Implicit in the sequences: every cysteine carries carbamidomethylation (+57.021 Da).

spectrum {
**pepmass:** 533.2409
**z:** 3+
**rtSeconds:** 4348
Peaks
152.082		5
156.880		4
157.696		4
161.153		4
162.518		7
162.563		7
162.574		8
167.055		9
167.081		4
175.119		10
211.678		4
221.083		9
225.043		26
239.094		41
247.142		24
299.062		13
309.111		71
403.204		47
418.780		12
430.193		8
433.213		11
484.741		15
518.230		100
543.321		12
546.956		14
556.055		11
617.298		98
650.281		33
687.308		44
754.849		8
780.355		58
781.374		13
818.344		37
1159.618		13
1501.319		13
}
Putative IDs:
1. DDKAWAMYVDNNR: 99%
Bonds covered: 7 of 12
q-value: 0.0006
Stretches of unproven order: D1-A4, W5-A6
Peak annotations: 175.12 is y1, 403.20 is y3, 430.19 is b4, 518.23 is y4, 617.30 is y5, 687.31 is b6, 780.36 is y6, 818.34 is b7

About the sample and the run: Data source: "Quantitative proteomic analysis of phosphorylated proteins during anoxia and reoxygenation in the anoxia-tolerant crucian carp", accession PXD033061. The sample was sourced from Carassius carassius. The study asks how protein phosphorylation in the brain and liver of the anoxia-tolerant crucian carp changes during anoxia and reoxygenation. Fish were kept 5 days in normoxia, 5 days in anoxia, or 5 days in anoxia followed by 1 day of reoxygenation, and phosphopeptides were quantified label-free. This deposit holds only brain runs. Recorded for this sample: material: brain; extract: phosphopeptides (TiO2 enrichment). Protein cleavage by trypsin. Instrument used: Q Exactive.